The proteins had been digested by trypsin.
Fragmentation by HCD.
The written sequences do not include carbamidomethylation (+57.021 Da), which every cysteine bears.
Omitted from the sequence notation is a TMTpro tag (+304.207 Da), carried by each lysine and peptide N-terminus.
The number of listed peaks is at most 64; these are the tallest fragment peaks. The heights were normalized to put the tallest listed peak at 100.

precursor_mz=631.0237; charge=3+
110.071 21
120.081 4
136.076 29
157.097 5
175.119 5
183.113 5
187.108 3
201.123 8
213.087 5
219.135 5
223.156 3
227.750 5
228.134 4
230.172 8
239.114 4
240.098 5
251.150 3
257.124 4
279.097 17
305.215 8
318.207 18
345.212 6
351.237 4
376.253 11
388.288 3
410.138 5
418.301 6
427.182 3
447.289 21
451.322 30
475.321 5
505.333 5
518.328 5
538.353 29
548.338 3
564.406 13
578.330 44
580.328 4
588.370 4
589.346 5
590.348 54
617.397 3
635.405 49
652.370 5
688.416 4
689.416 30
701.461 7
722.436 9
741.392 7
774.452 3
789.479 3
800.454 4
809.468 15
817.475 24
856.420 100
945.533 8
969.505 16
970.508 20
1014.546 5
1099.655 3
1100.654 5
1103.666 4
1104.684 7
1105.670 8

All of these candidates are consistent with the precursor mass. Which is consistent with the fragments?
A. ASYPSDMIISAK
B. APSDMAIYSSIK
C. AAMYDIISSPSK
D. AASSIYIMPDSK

The answer is C. Number of matched b and y ions: 2 for A, 3 for B, 13 for C and 4 for D.

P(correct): 99%
Explained peaks:
| m/z | ion |
|---|---|
| 451.322 | y1 |
| 538.353 | y2 |
| 635.405 | y3 |
| 318.207 | y3++ |
| 722.436 | y4 |
| 809.468 | y5 |
| 518.328 | y7++ |
| 376.253 | b1 |
| 447.289 | b2 |
| 578.330 | b3 |
| 741.392 | b4 |
| 856.420 | b5 |
| 969.505 | b6 |
| 617.397 | y3-H2O |
| 183.113 | internal IS-H2O |
| 201.123 | internal IS |
| 279.097 | internal YD |
| 410.138 | internal MYD |
| 136.076 | Imm-Y |
| 305.215 | whole tag |